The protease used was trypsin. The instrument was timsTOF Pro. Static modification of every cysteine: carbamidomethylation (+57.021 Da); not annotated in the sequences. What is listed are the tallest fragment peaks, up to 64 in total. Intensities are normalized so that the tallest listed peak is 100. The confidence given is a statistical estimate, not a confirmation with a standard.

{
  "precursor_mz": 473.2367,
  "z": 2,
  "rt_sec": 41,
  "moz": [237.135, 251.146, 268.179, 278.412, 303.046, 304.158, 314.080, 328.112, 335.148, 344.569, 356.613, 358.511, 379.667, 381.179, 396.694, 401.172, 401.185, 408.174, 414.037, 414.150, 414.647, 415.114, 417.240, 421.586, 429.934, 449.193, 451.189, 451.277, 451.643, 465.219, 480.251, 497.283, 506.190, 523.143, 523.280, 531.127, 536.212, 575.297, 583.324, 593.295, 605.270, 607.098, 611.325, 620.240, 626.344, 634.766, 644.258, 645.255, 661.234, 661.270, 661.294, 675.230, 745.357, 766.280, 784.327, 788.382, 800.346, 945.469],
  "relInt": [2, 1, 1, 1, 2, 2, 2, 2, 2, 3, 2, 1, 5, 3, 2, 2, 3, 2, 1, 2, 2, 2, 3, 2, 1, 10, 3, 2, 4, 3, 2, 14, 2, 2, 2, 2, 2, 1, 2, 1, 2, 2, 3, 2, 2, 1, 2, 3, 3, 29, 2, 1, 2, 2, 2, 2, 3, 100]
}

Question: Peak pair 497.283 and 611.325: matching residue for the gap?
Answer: The gap amounts to 114.042; the matching residue is asparagine (N) at residue mass 114.043.

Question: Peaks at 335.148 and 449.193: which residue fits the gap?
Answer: Gap 114.045: asparagine (N), residue mass 114.043.

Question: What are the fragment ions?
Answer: 335.15 = y2 +CR, 449.19 = y3 +N, 661.27 = y5 +PD, 497.28 = b4, 611.33 = b5 +N, 800.35 = y6-NH3, 268.18 = b2-NH3, 480.25 = b4-NH3, 945.47 = p

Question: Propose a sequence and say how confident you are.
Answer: KRPDNCR (highly likely)

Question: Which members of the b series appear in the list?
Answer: b4 and b5.

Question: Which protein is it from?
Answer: Lipoprotein (CCNA_02597, A0A0H3C9H7), residues 87 to 93.

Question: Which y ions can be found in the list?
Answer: y2, y3 and y5.

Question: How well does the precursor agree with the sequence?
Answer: A theoretical m/z of 473.2378 puts the error at -2.3 ppm.